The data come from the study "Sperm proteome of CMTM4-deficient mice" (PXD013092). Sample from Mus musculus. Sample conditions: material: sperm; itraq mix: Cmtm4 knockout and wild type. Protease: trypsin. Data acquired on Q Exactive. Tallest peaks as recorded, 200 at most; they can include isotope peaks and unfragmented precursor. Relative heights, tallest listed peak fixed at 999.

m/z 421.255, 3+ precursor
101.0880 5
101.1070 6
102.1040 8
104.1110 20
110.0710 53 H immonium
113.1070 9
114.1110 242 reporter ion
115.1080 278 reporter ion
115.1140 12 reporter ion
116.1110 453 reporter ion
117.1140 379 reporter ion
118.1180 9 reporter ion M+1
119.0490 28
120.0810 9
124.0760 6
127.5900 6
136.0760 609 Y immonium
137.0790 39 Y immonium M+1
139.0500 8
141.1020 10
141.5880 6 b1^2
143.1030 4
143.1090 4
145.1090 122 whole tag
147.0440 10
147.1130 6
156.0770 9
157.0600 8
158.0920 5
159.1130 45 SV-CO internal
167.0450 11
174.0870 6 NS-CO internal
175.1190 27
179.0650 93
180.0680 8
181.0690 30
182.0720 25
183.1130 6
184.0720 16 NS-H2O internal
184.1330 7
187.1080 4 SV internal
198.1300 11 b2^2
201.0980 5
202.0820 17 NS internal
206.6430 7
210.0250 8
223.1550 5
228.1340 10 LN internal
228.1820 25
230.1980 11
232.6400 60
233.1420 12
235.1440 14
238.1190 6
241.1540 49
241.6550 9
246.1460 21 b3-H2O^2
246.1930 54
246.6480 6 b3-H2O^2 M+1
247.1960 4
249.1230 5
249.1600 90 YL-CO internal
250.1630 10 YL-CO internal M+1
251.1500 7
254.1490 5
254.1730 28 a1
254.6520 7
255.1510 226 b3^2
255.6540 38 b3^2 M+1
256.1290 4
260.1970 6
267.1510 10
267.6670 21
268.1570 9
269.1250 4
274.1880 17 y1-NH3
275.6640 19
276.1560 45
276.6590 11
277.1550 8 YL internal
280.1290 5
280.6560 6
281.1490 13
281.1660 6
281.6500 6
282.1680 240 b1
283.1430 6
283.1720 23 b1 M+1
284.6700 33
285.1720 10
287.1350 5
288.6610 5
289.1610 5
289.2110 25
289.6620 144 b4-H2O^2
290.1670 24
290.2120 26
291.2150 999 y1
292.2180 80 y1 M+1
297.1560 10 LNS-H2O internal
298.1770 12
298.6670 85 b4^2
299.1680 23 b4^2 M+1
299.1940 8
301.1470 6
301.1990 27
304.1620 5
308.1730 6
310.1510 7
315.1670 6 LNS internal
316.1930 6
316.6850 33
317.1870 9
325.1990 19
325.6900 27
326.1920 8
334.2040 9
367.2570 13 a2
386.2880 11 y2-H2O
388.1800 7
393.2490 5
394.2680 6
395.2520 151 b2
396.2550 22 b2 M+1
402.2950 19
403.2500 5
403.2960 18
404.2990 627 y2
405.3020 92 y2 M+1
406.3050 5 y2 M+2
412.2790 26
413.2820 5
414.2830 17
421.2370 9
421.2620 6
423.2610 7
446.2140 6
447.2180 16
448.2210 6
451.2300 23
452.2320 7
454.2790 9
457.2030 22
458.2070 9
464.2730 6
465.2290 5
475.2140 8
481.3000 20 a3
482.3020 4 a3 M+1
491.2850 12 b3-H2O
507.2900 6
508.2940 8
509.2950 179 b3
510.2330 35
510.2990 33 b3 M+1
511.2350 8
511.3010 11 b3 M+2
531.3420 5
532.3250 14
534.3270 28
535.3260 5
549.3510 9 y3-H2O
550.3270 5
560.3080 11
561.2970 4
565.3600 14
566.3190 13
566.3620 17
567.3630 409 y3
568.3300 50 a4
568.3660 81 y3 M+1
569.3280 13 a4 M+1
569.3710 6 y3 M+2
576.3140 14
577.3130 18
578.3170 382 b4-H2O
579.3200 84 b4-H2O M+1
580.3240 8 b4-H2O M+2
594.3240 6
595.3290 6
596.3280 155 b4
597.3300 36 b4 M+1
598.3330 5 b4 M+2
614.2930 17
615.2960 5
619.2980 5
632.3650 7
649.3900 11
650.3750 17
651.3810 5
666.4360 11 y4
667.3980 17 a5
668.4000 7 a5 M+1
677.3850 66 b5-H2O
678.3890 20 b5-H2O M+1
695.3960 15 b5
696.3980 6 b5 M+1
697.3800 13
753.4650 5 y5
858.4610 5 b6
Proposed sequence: [iTRAQ4plex]-HLNSVYLK[iTRAQ4plex] [0.99]
Modifications: an iTRAQ 4-plex tag on the N-terminus and an iTRAQ 4-plex tag on K8; Molecular formula: C53[13C]6H96N14[15N]2O14; Explained intensity: 80%; Cleavages seen: 7 of 7; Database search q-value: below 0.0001; Measured neutral mass: 1260.743 Da